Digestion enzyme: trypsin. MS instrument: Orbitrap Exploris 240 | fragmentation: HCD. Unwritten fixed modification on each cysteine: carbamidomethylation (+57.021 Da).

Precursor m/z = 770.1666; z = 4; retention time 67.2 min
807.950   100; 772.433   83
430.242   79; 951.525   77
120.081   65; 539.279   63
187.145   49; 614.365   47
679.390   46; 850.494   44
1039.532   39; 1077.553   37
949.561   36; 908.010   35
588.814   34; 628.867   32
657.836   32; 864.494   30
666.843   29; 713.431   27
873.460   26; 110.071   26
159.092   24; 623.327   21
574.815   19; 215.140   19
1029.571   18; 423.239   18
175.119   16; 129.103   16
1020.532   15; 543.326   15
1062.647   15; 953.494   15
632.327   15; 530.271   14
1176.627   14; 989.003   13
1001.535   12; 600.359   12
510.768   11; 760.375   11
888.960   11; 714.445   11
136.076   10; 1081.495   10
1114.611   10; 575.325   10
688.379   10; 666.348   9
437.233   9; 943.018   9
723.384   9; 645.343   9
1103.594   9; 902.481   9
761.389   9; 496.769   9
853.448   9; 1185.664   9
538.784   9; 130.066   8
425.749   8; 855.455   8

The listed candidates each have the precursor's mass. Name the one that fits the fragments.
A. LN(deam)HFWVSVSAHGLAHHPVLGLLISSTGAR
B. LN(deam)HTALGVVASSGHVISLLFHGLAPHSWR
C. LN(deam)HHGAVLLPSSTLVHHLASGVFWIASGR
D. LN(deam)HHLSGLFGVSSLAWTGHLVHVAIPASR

Candidate D: LN(deam)HHLSGLFGVSSLAWTGHLVHVAIPASR. b and y ion matches: 2 for A, 2 for B, 2 for C and 28 for D.

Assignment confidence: 0.85
Explained peaks:
175.119  y1 +R
430.242  y4 +PAS
543.326  y5 +I
614.365  y6 +A
713.431  y7 +V
850.494  y8 +H
425.749  y8²⁺
949.561  y9 +V
1062.647  y10 +L
600.359  y11²⁺ +H
628.867  y12²⁺ +G
679.390  y13²⁺ +T
772.433  y14²⁺ +W
807.950  y15²⁺ +A
864.494  y16²⁺ +L
908.010  y17²⁺ +S
951.525  y18²⁺ +S
1029.571  y20²⁺ +GV
760.375  b7
873.460  b8 +L
437.233  b8²⁺
1020.532  b9 +F
510.768  b9²⁺
1077.553  b10 +G
539.279  b10²⁺
1176.627  b11 +V
588.814  b11²⁺
632.327  b12²⁺ +S
943.018  y18-NH3²⁺
855.455  b8-H2O
530.271  b10-H2O²⁺
623.327  b12-H2O²⁺
666.843  b13-H2O²⁺
723.384  b14-H2O²⁺
110.071  immonium H
120.081  immonium F
159.092  immonium W